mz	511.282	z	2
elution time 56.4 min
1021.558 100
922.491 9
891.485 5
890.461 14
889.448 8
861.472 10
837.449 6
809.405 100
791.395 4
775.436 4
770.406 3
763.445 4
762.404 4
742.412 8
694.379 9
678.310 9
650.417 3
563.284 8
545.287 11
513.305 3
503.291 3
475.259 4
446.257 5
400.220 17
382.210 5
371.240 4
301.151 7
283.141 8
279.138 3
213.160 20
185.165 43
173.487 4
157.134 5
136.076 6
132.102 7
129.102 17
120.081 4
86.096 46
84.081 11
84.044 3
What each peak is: 84.081 is Imm-K-NH3 | 86.096 is Imm-L/I | 132.102 is y1 | 136.076 is Imm-Y | 185.165 is a2 | 213.160 is b2 | 301.151 is DGK internal | 400.220 is DGKV internal | 513.305 is b5 | 694.379 is y6 | 775.436 is b7 | 791.395 is y7-H2O | 809.405 is y7 | 890.461 is b8 | 922.491 is y8 | 1021.558 is precursor
Best match: VIDGKVYDI
How sure: firm
Modifications: none; Monoisotopic mass: 1020.5492 Da; Matched intensity: 73%; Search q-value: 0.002; Source protein: E3 ubiquitin-protein ligase HERC2 (HERC2, O95714); Location: 1227-1235; Species: Homo sapiens; Precursor neutral mass: 1020.549 Da

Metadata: The sample was obtained from Homo sapiens. There was no protease digestion in this experiment. MS used: Orbitrap Fusion.